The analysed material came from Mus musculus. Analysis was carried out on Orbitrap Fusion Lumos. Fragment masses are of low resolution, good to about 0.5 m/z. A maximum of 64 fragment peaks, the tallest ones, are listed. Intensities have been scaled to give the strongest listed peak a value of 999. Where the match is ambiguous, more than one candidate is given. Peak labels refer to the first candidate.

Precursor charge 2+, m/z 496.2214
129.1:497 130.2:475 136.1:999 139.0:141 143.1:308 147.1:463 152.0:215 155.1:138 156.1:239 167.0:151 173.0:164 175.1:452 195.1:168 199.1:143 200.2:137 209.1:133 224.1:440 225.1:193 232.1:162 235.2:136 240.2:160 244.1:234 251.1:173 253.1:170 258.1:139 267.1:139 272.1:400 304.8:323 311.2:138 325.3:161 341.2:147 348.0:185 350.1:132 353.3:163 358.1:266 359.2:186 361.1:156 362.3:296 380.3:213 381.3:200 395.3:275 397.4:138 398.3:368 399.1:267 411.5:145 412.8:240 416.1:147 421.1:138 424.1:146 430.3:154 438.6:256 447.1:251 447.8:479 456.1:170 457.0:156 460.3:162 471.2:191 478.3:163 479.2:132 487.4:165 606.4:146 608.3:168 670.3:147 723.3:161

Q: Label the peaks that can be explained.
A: a2 (143.1); y1 (175.1); y2-98 (244.1); a3 (258.1); y5-98^2 (304.8); y3-98 (358.1); y3 (456.1); y4-98 (471.2); precursor-18^2 (487.4); y5-98 (608.3); y6-98 (723.3)

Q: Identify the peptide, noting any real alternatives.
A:
- AVDHINS(ph)R (0.95)

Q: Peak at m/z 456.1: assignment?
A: mz=456.1; ion=y3; description=the last 3 residues (NSR), charge 1+

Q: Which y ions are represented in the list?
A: y1 and y3.

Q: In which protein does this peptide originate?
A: Gamma-enolase (Eno2, P17183), residues 65 to 72.